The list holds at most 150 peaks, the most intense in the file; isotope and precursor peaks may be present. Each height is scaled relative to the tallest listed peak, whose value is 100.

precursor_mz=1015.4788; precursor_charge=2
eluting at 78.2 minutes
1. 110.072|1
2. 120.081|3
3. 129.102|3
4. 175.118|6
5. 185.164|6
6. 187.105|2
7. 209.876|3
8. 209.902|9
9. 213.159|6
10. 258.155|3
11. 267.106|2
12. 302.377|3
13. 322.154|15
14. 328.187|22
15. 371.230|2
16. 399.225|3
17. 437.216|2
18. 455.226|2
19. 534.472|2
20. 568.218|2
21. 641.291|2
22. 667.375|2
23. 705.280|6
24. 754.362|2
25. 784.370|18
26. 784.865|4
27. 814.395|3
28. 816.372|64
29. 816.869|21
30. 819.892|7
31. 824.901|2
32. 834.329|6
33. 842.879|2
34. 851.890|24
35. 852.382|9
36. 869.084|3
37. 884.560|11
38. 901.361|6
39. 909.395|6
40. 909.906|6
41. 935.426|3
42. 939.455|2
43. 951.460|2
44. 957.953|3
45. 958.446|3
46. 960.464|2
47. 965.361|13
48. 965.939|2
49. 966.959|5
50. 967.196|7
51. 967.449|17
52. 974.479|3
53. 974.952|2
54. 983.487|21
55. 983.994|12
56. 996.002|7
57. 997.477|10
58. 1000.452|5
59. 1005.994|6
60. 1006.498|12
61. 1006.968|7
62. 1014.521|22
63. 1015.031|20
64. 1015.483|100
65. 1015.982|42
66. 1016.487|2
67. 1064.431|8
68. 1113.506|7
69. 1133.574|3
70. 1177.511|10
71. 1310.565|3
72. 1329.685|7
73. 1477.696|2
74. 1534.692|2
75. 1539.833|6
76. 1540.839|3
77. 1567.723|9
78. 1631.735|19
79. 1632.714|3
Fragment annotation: 175.118 = y1 | 322.154 = y2 | 568.218 = y4 | 705.280 = y5 | 834.329 = y6 | 965.361 = y7 | 1064.431 = y8 | 1177.511 = y9 | 1534.692 = y14 | 1631.735 = y15 | 816.372 = y15^2 | 851.890 = y16^2 | 909.395 = y17^2 | 965.939 = y18^2 | 213.159 = b2 | 328.187 = b3 | 399.225 = b4 | 754.362 = b9 | 258.155 = y2-64 | 901.361 = y7-64 | 784.370 = y15-64^2 | 819.892 = y16-64^2 | 842.879 = y16-18^2 | 185.164 = a2 | 371.230 = a4 | 1006.968 = parent-17^2 | 1015.483 = parent^2 | 267.106 = EH internal | 455.226 = PGGGSV internal | 110.072 = immonium H | 784.865 = y15-64^2 13C | 816.869 = y15^2 13C | 1015.982 = parent^2 13C | 1016.487 = parent^2 13C2
Proposed sequence: VLDAPGGGSVLVMEHMDM[Oxidation]R, 0.98
PTMs: oxidation on M18 | Chemical formula: C84H140N24O28S3 | Theoretical neutral mass: 2028.9431 Da | Explained intensity: 62% | Bond coverage: 14 of 18 | Species: Homo sapiens

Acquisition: Sample: Homo sapiens. Sample details: material: cultured breast cancer cells. The protease used was trypsin. Fragmentation mode: HCD.